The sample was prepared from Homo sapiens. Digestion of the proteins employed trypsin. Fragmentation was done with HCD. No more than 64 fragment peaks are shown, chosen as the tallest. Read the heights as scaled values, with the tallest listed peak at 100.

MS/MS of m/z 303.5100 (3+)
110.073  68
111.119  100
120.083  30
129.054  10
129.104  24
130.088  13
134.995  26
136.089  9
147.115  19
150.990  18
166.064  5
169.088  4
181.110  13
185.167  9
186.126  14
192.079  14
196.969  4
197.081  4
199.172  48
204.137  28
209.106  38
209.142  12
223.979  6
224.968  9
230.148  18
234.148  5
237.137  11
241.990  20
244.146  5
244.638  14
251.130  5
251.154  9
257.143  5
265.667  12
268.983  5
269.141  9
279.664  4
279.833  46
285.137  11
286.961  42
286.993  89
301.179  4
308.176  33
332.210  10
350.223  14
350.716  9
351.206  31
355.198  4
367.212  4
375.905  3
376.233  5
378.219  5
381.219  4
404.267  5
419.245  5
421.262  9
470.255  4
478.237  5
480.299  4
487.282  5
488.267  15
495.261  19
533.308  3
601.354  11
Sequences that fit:
* AHVLHFGK: 0.99
PTMs: none; Calculated mass: 907.5028 Da; Bond coverage: 7 of 7; Neutral mass: 907.508 Da
Annotated peaks:
Imm-H 110.073
y7 3+ 279.833
b2 209.106
b3 308.176
y3 351.206
Imm-F 120.083
y2 204.137
y1-H2O 129.104
y1 147.115
y4 488.267
y2-H2O 186.126
y4 2+ 244.638
internal-HVL 350.223
y1-NH3 130.088
a2 181.110
y5 601.354
b4 421.262
y6 2+ 350.716
internal-HVLH 487.282
y7 2+ 419.245
y6 3+ 234.148
y4-H2O 470.255
b5 2+ 279.664
y5 2+ 301.179